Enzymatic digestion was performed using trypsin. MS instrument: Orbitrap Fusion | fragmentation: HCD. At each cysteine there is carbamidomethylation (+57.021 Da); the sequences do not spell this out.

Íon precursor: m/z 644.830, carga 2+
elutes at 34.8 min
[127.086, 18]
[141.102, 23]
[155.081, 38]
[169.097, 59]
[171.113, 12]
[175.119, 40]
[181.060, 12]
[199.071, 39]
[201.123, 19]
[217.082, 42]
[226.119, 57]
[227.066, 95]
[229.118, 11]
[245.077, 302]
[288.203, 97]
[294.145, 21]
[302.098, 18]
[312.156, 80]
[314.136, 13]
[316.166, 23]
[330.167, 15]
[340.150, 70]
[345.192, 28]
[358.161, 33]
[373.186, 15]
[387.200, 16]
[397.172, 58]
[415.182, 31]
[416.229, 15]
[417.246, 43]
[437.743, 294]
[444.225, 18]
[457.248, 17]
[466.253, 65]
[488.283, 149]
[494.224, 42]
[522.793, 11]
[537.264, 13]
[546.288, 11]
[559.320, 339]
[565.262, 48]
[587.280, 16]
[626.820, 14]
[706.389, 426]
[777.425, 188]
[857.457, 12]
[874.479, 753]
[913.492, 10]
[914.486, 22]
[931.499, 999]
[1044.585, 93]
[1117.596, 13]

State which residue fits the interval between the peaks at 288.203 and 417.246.
gap=129.043; residue=glutamate (E); residue mass=129.043

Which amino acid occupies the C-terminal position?
That is arginine (R).

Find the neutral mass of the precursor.
1287.645 Da, obtained as 2 × (m/z − 1.00728).

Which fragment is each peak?
internal-GP-CO 127.086; internal-PA-CO 141.102; internal-GP 155.081; internal-PA 169.097; internal-IG 171.113; y1+ 175.119; internal-DI-CO 201.123; a2+ 217.082; internal-GPA 226.119; b2-H2O+ 227.066; internal-DI 229.118; b2+ 245.077; y2+ 288.203; internal-PAF 316.166; a3+ 330.167; b3-H2O+ 340.150; b3+ 358.161; internal-GPAF 373.186; internal-PAFA 387.200; b4-H2O+ 397.172; b4+ 415.182; y3+ 417.246; y8++ 437.743; y9-H2O++ 457.248; y9++ 466.253; y4+ 488.283; b5-H2O+ 494.224; y10++ 522.793; y5+ 559.320; b6-H2O+ 565.262; internal-PAFAAE 587.280; y6+ 706.389; y7+ 777.425; y8-NH3+ 857.457; y8+ 874.479; y9-H2O+ 913.492; y9+ 931.499; y10+ 1044.585

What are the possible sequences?
EDIGPAFAAELR
Conf.: very strong

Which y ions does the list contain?
y1, y2, y3, y4, y5, y6, y7, y8, y9 and y10.

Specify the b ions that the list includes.
b2, b3 and b4.

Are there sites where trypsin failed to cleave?
No.